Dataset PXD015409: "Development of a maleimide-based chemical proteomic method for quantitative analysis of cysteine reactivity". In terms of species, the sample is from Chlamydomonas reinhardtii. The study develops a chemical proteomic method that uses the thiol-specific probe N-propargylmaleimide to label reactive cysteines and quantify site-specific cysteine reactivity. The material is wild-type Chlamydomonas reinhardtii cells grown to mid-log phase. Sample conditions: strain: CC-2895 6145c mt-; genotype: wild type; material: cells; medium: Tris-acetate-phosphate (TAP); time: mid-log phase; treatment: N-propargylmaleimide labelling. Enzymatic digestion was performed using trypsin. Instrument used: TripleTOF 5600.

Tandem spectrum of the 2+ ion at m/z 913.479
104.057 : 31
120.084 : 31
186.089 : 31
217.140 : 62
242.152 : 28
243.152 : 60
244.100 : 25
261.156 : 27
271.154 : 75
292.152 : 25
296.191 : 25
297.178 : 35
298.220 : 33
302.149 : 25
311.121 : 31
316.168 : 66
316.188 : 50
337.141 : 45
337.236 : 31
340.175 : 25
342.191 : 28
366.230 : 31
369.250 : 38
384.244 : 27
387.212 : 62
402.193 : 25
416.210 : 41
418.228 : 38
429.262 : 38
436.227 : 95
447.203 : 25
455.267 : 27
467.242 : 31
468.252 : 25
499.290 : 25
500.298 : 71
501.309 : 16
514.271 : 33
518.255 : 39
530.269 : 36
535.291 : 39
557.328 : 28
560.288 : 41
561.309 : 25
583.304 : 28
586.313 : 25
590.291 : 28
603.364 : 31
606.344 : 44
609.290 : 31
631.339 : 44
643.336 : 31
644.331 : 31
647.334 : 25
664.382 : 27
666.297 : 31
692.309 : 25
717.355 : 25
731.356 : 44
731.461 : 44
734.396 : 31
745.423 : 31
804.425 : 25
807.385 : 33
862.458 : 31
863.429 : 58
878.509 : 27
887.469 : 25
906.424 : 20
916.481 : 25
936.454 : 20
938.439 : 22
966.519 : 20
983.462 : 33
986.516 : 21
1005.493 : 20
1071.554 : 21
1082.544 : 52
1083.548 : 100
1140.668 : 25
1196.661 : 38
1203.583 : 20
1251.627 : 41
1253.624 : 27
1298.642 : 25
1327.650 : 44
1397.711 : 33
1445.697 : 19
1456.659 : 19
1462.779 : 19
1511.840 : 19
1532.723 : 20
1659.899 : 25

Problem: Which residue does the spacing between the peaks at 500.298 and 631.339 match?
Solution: The separation is 131.041, consistent with methionine (M) at residue mass 131.040.

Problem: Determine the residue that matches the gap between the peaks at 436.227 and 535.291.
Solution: The peaks are 99.064 apart, matching valine (V) with residue mass 99.068.

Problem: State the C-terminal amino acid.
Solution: K = lysine.

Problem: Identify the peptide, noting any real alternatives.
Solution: LAMLAMLGYGAQAVMTGK
Reliability: 0.99
Alternatives: nothing close

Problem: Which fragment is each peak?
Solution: 429.262 is b4, 436.227 is y4, 500.298 is b5, 535.291 is y5, 606.344 is y6, 631.339 is b6, 734.396 is y7, 862.458 is y9, 1082.544 is y11, 1397.711 is y14